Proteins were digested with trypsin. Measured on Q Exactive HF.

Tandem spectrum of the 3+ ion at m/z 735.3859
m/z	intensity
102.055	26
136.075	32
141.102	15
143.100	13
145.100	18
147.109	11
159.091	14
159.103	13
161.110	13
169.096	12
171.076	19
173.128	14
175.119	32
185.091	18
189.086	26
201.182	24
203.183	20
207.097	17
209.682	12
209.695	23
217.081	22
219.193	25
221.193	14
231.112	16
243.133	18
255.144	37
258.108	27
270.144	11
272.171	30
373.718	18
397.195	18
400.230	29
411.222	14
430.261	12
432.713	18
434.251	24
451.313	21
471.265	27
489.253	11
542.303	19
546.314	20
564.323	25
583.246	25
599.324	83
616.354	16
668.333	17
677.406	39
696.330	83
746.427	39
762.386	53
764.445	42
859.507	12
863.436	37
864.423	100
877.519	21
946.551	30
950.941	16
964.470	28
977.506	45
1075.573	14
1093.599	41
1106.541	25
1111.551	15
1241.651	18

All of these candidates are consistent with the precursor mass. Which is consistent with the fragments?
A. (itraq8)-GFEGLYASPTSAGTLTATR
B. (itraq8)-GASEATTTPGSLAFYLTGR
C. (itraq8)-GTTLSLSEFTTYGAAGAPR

(itraq8)-GTTLSLSEFTTYGAAGAPR, listed as C. Totals of matched b and y ions: 2 for A, 1 for B and 15 for C.

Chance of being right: 99%
Fragment annotation:
imm E 102.06
imm Y 136.08
internal-AP-CO 141.10
internal-AP 169.10
y1 175.12
internal-SE-CO 189.09
internal-SE 217.08
y2-NH3 255.14
y2 272.17
y4 400.23
y5 471.27
y6 542.30
b3-H2O 546.31
b3 564.32
y7 599.32
b4 677.41
b5-H2O 746.43
y8 762.39
b5 764.45
b6-H2O 859.51
y9 863.44
b6 877.52
b7-H2O 946.55
y10 964.47
b8-H2O 1075.57
b8 1093.60
y11 1111.55